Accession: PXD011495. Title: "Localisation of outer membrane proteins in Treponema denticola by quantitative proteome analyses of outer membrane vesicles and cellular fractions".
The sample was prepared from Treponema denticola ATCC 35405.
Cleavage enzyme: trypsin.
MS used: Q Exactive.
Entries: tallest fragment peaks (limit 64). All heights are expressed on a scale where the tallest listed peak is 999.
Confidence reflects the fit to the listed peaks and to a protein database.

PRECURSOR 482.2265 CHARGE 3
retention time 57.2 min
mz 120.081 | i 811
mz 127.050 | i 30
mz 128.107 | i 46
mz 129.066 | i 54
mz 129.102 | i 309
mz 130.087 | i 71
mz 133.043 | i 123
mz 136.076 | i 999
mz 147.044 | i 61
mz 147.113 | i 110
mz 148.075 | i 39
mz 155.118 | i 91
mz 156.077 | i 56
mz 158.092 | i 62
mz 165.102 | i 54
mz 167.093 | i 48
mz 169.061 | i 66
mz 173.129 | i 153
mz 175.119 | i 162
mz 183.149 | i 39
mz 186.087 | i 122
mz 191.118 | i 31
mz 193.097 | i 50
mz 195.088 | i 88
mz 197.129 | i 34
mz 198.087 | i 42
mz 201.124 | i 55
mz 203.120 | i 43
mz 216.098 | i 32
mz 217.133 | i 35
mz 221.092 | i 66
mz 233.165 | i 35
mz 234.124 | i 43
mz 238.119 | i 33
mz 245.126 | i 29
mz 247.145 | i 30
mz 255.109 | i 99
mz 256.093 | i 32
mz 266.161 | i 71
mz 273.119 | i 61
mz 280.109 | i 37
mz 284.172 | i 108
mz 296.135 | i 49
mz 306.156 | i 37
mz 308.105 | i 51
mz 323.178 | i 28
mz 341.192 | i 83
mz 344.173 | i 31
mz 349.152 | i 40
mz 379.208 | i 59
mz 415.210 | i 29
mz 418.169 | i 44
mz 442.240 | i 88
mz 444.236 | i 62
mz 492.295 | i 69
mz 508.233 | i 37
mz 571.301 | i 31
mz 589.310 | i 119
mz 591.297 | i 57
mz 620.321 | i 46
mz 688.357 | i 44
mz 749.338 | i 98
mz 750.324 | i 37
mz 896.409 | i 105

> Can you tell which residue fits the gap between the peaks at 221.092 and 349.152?
Taking the difference yields 128.060, in agreement with glutamine (Q), residue mass 128.059.

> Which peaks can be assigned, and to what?
147.113 y(1), 284.172 y(2), 341.192 y(3), 442.240 y(4), 589.310 y(5), 749.338 y(6), 896.409 y(7), 221.092 b(2), 349.152 b(3), 129.102 y(1)-H2O, 130.087 y(1)-NH3, 266.161 y(2)-H2O, 571.301 y(5)-H2O, 418.169 b(4)-H2O, 193.097 a(2), 158.092 int(GQ-CO), 167.093 int(GH-CO), 173.129 int(SI-CO), 186.087 int(GQ), 195.088 int(GH), 198.087 int(QS-H2O), 201.124 int(SI), 216.098 int(QS), 255.109 int(GQS-H2O), 273.119 int(GQS), 280.109 int(FC[Carbamidomethyl]-CO), 296.135 int(TGH), 308.105 int(FC[Carbamidomethyl]), 120.081 F immonium, 133.043 C(cam) immonium, 136.076 Y immonium

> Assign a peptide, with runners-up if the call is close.
1. YGQSIFC[Carbamidomethyl]FTGHK [firm, 99%]

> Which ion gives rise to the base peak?
The signal at m/z 136.076 is annotated Y immonium: the immonium ion of tyrosine.